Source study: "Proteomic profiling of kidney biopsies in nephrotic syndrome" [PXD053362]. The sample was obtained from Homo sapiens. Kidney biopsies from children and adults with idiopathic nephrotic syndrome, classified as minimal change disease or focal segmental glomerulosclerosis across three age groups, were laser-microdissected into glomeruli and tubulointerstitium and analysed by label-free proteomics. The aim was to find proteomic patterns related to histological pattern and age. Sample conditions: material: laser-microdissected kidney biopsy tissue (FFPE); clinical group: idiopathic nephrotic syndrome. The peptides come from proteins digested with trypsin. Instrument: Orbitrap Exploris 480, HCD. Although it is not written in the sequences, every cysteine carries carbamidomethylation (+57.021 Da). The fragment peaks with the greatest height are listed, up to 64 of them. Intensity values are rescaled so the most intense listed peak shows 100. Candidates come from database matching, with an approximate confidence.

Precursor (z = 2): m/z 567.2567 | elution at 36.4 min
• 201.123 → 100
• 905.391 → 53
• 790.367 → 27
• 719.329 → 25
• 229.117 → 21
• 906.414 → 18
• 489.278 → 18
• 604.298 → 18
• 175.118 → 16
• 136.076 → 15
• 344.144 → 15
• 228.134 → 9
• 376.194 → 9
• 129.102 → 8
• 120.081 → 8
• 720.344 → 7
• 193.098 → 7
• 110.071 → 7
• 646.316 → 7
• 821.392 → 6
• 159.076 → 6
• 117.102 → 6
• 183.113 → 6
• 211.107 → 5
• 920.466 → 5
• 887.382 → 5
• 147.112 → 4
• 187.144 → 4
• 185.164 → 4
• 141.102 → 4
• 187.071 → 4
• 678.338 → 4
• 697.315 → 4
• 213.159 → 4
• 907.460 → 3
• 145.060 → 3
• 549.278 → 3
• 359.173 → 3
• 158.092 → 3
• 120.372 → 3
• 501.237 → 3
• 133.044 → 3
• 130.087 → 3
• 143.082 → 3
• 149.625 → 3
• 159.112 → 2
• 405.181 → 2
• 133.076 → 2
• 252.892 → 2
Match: DLDADDINSR
Confidence in the match: almost certain
Calculated mass: 1132.4996 Da; Explained intensity: 67%; Bond coverage: 7 of 9; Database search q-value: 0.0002; Peptide ends: one end was not made by the enzyme
Fragment assignments: y1 at 175.118 | y3 at 376.194 | y4 at 489.278 | y5 at 604.298 | y6 at 719.329 | y7 at 790.367 | y8 at 905.391 | b2 at 229.117 | b3 at 344.144 | y1-NH3 at 158.092 | y8-H2O at 887.382 | b2-H2O at 211.107 | a2 at 201.123 | internal-DA-CO at 159.076 | internal-DA at 187.071 | internal-IN at 228.134